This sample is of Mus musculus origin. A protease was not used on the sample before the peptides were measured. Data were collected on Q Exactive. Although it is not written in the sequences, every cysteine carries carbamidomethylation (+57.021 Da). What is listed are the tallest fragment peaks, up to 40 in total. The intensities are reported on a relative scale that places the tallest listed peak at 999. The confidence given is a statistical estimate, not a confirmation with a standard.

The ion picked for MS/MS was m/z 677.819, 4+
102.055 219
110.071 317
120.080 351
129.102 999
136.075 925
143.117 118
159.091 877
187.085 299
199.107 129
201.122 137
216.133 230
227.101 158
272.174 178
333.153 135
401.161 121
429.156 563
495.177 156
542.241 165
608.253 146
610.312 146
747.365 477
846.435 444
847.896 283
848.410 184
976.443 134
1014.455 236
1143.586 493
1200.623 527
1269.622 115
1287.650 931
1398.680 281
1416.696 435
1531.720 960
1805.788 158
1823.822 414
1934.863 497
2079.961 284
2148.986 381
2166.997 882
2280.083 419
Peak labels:
  1531.72 y13
  1287.65 y11
  136.08 immonium Y
  2167.00 y18
  159.09 immonium W
  429.16 b3
  1200.62 y10
  1934.86 y16-NH3
  747.37 y5
  846.44 y6
  1416.70 y12
  2280.08 y19
  1823.82 y15
  2148.99 y18-H2O
  120.08 immonium F
  110.07 immonium H
  2079.96 y17
  847.90 y14²⁺
  1398.68 y12-H2O
  1014.46 b8
  216.13 int SK
  102.06 immonium E
  542.24 b4
  610.31 y4
  201.12 int IS
  976.44 y16²⁺
  401.16 a3
Best candidate: [-17.0265]-QMWISKQEYDESGPSIVHRKCF
P(correct): 99%
Other candidates: n/a
Mods: cyclisation to pyroglutamate on the N-terminus
Share of listed intensity explained: 78%
Cleavages seen: 13 of 21
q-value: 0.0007
Residues the ladder does not order: Q1-W3, G13-I16, R19-F22